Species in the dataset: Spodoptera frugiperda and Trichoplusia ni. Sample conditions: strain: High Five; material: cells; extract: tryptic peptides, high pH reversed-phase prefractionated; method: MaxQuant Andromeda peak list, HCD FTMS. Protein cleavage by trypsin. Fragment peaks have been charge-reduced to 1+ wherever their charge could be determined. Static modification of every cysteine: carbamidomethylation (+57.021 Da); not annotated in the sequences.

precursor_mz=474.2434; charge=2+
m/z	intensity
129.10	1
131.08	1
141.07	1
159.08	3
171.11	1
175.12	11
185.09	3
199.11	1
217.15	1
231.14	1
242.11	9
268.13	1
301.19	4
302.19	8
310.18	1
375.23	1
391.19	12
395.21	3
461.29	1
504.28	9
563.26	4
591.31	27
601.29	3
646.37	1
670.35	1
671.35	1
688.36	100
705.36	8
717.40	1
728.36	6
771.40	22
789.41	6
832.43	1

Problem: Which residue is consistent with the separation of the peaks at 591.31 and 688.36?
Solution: A gap of 97.05 fits proline (P), residue mass 97.05.

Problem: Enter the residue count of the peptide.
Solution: A total of 9 residues.

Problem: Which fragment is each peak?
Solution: [(175.12, "y1"), (391.19, "y3"), (504.28, "y4"), (591.31, "y5"), (688.36, "y6"), (789.41, "y7"), (395.21, "y7²⁺"), (159.08, "b2"), (670.35, "y6-H2O"), (771.40, "y7-H2O"), (141.07, "b2-H2O"), (242.11, "b3-H2O"), (131.08, "a2"), (171.11, "internal TP-CO"), (185.09, "internal PS"), (199.11, "internal TP")]

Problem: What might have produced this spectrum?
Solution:
  ASTPSISER (firm)